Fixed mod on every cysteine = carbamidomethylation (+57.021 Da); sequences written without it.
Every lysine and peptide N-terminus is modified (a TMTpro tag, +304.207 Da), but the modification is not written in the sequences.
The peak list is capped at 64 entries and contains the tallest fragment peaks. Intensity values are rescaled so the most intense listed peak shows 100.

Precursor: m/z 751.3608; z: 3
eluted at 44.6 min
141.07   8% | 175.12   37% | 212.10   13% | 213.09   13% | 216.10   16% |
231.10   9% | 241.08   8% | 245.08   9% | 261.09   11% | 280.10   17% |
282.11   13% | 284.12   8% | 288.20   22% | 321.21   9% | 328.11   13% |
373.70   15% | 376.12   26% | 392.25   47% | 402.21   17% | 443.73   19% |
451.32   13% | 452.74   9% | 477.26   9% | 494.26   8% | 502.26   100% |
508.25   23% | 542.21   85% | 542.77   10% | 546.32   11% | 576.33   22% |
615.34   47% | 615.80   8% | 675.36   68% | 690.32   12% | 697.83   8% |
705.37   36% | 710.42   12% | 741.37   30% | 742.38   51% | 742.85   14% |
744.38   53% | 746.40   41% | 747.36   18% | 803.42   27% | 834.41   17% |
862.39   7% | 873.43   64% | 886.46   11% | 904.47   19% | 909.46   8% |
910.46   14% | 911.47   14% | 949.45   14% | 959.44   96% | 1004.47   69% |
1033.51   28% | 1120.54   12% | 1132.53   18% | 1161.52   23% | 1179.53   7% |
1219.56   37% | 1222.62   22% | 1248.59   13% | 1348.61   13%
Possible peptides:
#1 SPGEAGTESQMEELPTER [high, 99%]
Modified residues: only the fixed ones
Cleavages seen: 14 of 17
Protein match: Protein phosphatase 1 regulatory subunit 3F (Ppp1r3f, Q9JIG4)
Explained peaks:
m/z 175.12: y1
m/z 213.09: TE-H2O internal
m/z 216.10: SQ internal
m/z 231.10: TE internal
m/z 261.09: ME internal
m/z 284.12: PGE internal
m/z 392.25: b1
m/z 502.26: y4
m/z 546.32: b3
m/z 615.34: y5
m/z 675.36: b4
m/z 744.38: y6
m/z 746.40: b5
m/z 803.42: b6
m/z 873.43: y7
m/z 886.46: b7-H2O
m/z 904.47: b7
m/z 1004.47: y8
m/z 1033.51: b8
m/z 1120.54: b9
m/z 1132.53: y9
m/z 1219.56: y10
m/z 1248.59: b10
m/z 1348.61: y11

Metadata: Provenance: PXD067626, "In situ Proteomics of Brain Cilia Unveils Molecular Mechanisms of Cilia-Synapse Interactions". Organism of origin: Mus musculus. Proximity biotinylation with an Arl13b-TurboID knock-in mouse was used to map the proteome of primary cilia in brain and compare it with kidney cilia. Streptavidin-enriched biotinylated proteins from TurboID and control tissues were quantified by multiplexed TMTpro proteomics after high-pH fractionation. The sample: extract: streptavidin-enriched biotinylated proteins; fraction: fraction 1. The protease here was trypsin. For these spectra the fragmentation method was HCD.